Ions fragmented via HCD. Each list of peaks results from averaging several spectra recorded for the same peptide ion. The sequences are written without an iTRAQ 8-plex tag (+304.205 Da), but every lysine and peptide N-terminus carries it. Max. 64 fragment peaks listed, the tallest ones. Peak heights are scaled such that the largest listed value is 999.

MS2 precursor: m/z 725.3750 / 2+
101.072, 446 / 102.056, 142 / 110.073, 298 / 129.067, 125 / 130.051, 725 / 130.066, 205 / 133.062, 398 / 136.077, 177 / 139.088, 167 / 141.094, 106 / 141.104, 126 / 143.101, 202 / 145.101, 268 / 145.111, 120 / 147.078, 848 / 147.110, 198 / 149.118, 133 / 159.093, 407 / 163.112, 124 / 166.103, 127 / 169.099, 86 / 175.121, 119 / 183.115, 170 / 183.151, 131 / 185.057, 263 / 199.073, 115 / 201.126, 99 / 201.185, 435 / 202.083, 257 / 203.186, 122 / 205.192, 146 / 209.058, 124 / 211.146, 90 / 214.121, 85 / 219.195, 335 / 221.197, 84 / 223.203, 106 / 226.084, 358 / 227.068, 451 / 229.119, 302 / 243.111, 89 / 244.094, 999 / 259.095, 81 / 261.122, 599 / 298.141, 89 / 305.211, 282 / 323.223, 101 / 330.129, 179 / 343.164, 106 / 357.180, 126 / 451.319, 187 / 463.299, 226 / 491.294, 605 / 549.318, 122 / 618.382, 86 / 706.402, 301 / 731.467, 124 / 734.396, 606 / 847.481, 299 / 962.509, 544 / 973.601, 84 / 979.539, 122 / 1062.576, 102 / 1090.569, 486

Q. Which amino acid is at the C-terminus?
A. Q, glutamine.

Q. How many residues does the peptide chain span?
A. 9 amino acid residues.

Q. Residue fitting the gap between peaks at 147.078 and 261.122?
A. Peak-to-peak difference 114.044; matches asparagine (N), residue mass 114.043.

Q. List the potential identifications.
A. WGWLDQVNQ, 0.99

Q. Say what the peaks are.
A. y2-NH3 244.094 | y1 147.078 | y1-NH3 130.051 | b3 734.396 | b1 491.294 | y2 261.122 | b5 962.509 | b6 1090.569 | imm(Q) 101.072 | imm(W) 159.093 | internal LD 229.119 | a3 706.402 | b4 847.481 | whole tag 305.211 | a1 463.299 | internal LDQ 357.180 | y1-H2O 129.067 | y3-NH3 343.164 | a6 1062.576 | internal LD-CO 201.126 | y2-H2O 243.111 | internal VN 214.121

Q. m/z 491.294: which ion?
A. mz=491.294; ion=b1; description=the first residue (W), charge 1+

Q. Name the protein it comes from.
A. Branched-chain-amino-acid aminotransferase (ilvE, P0AB80), residues 301 to 309.

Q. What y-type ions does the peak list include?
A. y1 and y2.